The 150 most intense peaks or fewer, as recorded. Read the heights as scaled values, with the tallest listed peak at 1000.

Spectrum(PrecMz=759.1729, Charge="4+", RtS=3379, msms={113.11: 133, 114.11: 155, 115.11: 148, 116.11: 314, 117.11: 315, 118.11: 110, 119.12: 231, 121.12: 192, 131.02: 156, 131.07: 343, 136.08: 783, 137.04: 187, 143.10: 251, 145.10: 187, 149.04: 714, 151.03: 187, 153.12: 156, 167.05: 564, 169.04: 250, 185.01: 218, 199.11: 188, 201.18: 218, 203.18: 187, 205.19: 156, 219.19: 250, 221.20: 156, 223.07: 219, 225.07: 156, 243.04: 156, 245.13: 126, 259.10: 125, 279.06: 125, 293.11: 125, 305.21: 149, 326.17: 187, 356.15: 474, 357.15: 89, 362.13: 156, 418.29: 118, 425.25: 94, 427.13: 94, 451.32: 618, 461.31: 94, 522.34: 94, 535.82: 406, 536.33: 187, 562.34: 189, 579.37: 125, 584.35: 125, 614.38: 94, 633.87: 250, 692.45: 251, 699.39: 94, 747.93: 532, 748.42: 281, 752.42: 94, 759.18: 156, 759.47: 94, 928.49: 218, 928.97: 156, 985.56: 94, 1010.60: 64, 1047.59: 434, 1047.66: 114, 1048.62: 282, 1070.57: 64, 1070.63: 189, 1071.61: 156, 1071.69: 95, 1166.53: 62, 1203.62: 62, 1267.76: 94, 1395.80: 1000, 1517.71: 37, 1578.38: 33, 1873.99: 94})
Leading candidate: (+304.21)-RLGPGGLDPVEVYESLPEELQK(+304.21) [probable, 90%]
Mods: an iTRAQ 8-plex tag on the N-terminus and an iTRAQ 8-plex tag on K22
Bond coverage: 11 of 21
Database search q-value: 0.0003
Source protein: Hsp90 co-chaperone Cdc37 (CDC37, Q16543)
Residues: 286-307
Fragment assignments: 113.11 (reporter), 114.11 (reporter), 115.11 (reporter), 116.11 (reporter), 117.11 (reporter), 118.11 (reporter), 119.12 (reporter), 121.12 (reporter), 136.08 (Y immonium), 305.21 (whole tag), 326.17 (int. LDP), 451.32 (y1), 461.31 (b1), 535.82 (b8^2), 579.37 (y2), 584.35 (b9^2), 633.87 (b10^2), 692.45 (y3), 747.93 (b12^2), 759.18 (prec^4), 928.49 (b15-H2O^2), 928.97 (b15-NH3^2), 1047.59 (y6), 1070.63 (b8), 1395.80 (b11), 1873.99 (b15)

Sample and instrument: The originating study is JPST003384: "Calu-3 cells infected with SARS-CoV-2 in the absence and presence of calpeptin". The material is from Homo sapiens. Sample conditions: strain: Calu-3; material: cells. Proteins were subjected to digestion with trypsin. Tandem mass spectra were obtained on TripleTOF 5600.